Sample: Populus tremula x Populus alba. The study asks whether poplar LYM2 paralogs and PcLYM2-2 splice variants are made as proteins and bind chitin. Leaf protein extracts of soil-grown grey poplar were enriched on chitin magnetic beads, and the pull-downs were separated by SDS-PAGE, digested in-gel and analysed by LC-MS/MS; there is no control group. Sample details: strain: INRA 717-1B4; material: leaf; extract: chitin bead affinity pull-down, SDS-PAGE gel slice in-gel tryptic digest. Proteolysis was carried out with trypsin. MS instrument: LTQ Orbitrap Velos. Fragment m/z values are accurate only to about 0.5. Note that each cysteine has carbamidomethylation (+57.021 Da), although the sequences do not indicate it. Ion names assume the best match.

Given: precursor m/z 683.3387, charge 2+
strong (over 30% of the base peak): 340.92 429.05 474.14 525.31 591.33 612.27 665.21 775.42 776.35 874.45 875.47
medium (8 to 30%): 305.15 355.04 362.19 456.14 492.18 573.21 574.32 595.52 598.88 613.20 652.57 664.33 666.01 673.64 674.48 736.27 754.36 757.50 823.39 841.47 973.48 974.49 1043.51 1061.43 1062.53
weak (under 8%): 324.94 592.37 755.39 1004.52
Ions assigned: 305.15 is y(3) +SAK; 362.19 is y(4) +G; 525.31 is y(5) +Y; 612.27 is y(6) +S; 775.42 is y(7) +Y; 874.45 is y(8) +V; 973.48 is y(9) +V; 492.18 is b(5); 591.33 is b(6) +V; 754.36 is b(7) +Y; 841.47 is b(8) +S; 1004.52 is b(9) +Y; 1061.43 is b(10) +G; 474.14 is b(5)-H2O; 573.21 is b(6)-H2O; 736.27 is b(7)-H2O; 823.39 is b(8)-H2O; 1043.51 is b(10)-H2O; 674.48 is precursor-H2O++; 574.32 is b(6)-H2O 13C; 592.37 is b(6) 13C; 613.20 is y(6) 13C; 755.39 is b(7) 13C; 776.35 is y(7) 13C; 875.47 is y(8) 13C; 974.49 is y(9) 13C; 1062.53 is b(10) 13C
Match: GTSFVVYSYGSAK
Est. probability: 99%
Other possibilities: nothing close
PTMs: none; Calculated mass: 1364.6612 Da; Mass error: +1.2 ppm; Cleavages seen: 7 of 12; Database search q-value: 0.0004